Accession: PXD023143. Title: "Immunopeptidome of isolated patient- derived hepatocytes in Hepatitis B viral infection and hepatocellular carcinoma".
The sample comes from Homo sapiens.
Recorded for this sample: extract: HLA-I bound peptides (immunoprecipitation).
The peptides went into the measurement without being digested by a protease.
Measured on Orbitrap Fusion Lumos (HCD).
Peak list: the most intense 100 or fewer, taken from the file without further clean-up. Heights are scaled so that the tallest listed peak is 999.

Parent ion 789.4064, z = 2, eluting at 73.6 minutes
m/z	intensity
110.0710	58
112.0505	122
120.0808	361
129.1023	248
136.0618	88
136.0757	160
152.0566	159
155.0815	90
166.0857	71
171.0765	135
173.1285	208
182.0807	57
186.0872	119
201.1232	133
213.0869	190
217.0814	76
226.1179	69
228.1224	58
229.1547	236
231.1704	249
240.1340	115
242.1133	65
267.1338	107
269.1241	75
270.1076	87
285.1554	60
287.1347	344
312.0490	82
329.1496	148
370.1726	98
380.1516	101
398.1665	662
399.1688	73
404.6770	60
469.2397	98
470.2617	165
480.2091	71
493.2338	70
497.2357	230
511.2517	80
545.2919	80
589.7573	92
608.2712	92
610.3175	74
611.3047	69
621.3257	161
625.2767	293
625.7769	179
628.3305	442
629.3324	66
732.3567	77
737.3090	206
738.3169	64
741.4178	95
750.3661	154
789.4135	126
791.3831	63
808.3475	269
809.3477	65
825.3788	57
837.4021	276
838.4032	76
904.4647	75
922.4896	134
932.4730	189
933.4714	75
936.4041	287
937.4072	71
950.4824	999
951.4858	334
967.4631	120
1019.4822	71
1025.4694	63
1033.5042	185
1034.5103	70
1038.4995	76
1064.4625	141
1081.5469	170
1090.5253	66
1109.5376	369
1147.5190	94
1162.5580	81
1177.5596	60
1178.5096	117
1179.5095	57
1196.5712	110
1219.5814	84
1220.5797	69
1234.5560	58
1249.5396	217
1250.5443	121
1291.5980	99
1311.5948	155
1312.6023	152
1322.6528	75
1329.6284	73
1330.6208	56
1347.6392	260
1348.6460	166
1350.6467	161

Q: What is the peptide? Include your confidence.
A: SLEKSYELPDGQVI
Assignment confidence: 0.99

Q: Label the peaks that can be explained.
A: Imm-Y at 136.0757, a2 at 173.1285, b2 at 201.1232, y2 at 231.1704, int(PDG) at 270.1076, int(GQV) at 285.1554, int(PDGQ) at 398.1665, int(PDGQ) iso1 at 399.1688, int(PDGQV) at 497.2357, b5 at 545.2919, y6-18 at 610.3175, y6-17 at 611.3047, y6 at 628.3305, y6 iso1 at 629.3324, y7 at 741.4178, b7 at 837.4021, b7 iso1 at 838.4032, a8 at 922.4896, b8-18 at 932.4730, b8-18 iso1 at 933.4714, b8 at 950.4824, b8 iso1 at 951.4858, b10 at 1162.5580, b11 at 1219.5814, b11 iso1 at 1220.5797, b12-18 at 1329.6284, b12-18 iso1 at 1330.6208, b12 at 1347.6392, b12 iso1 at 1348.6460

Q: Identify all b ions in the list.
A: b2, b5, b7, b8, b10, b11 and b12.

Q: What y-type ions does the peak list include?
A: y2, y6 and y7.